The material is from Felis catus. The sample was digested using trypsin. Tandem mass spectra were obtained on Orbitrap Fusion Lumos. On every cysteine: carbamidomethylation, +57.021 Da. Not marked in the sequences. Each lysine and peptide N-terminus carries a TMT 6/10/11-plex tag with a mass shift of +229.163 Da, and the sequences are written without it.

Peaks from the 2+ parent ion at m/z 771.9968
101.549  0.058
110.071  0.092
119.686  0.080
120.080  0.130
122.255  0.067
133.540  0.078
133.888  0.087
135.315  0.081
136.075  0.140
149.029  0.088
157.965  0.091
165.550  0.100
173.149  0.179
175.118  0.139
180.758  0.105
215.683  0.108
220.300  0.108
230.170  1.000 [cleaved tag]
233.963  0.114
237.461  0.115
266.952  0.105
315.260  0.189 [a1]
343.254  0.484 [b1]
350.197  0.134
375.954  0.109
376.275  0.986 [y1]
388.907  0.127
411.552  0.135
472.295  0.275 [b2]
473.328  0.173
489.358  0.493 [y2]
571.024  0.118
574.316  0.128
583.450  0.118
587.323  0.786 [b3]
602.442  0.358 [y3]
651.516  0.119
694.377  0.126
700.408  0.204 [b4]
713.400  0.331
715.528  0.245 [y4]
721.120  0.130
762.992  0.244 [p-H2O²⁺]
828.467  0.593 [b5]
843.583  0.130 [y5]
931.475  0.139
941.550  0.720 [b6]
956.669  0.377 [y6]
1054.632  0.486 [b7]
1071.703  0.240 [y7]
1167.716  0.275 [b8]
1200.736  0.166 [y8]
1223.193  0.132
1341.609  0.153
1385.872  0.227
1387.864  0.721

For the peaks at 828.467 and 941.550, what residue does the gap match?
The separation is 113.083, consistent with leucine or isoleucine (L/I) at residue mass 113.084.

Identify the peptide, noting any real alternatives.
LEDLQILIK
Assignment confidence: 0.99
Also possible: none close

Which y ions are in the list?
y1, y2, y3, y4, y5, y6, y7 and y8.